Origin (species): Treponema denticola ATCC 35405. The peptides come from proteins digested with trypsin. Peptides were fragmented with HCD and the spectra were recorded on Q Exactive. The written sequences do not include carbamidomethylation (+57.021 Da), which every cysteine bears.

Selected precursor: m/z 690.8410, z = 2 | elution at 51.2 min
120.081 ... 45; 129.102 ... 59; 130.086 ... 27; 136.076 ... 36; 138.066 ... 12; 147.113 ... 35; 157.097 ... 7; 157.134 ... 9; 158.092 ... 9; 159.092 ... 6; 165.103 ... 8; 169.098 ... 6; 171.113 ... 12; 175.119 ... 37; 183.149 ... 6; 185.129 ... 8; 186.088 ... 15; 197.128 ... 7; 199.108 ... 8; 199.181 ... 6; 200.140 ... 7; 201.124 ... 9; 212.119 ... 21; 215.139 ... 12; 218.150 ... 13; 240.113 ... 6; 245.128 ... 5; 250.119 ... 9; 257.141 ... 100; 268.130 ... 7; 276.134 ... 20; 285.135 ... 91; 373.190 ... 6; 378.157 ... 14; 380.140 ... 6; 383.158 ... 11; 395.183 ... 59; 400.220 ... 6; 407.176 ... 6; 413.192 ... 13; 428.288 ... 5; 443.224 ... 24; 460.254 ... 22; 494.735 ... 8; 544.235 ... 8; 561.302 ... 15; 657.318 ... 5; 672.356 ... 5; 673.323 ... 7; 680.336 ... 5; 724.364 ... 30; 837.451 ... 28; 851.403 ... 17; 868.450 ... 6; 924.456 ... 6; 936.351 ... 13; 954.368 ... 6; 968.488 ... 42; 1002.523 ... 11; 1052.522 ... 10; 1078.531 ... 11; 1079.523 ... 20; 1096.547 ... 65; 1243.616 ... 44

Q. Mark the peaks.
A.
m/z 120.081: immonium F
m/z 136.076: immonium Y
m/z 158.092: y1-NH3
m/z 171.113: internal-TP-CO
m/z 175.119: y1
m/z 199.108: internal-TP
m/z 257.141: a2
m/z 276.134: internal-FQ
m/z 285.135: b2
m/z 373.190: internal-QMI
m/z 395.183: b3-H2O
m/z 407.176: internal-FQM
m/z 413.192: b3
m/z 443.224: y4-NH3
m/z 460.254: y4
m/z 544.235: b4
m/z 561.302: y5
m/z 657.318: b5
m/z 724.364: y6
m/z 837.451: y7
m/z 968.488: y8
m/z 1078.531: y9-H2O
m/z 1079.523: y9-NH3
m/z 1096.547: y9
m/z 1243.616: y10

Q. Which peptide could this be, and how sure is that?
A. HFQMIYTPTSR
Est. probability: 99%

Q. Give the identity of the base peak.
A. The peak at m/z 257.141 is a2: the first 2 residues (HF), charge 1+, minus CO.

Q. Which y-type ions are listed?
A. y1, y4, y5, y6, y7, y8, y9 and y10.